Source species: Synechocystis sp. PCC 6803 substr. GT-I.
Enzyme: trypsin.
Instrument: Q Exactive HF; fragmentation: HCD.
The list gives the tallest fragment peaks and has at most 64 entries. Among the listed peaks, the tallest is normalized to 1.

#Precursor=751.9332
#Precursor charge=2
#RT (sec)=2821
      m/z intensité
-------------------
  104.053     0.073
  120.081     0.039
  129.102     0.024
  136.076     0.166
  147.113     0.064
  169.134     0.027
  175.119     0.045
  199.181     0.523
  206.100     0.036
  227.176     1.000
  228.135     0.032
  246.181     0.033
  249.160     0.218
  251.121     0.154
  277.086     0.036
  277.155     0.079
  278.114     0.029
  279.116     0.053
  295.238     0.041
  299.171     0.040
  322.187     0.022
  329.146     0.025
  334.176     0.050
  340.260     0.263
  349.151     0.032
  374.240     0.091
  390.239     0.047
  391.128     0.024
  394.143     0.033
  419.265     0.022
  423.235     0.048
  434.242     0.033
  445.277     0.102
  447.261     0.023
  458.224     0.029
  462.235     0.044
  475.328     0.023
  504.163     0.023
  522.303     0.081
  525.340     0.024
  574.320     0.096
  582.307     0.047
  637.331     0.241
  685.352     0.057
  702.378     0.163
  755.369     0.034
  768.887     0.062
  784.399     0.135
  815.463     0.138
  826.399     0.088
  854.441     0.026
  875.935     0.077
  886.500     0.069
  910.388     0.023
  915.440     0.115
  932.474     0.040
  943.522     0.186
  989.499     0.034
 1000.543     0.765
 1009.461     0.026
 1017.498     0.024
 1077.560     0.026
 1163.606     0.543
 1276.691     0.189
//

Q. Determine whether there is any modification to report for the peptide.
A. None.

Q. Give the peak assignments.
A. 147.113 (y_1), 246.181 (y_2), 374.240 (y_4), 445.277 (y_5), 574.320 (y_6), 702.378 (y_7), 815.463 (y_8), 886.500 (y_9), 943.522 (y_10), 1000.543 (y_11), 1163.606 (y_12), 582.307 (y_12++), 1276.691 (y_13), 227.176 (b_2), 340.260 (b_3), 129.102 (y_1-H2O), 685.352 (y_7-NH3), 199.181 (a_2), 228.135 (GAV internal), 249.160 (LY-CO internal), 277.155 (LY internal), 278.114 (YGG internal), 299.171 (GGAI internal), 329.146 (QEA internal), 334.176 (LYG internal), 349.151 (YGGA internal), 390.239 (LLY internal), 447.261 (LLYG internal), 136.076 (imm. Y)

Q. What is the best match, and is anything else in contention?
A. LLLYGGAIQEAGAVK (confidence 0.99)

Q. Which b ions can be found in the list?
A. b2 and b3.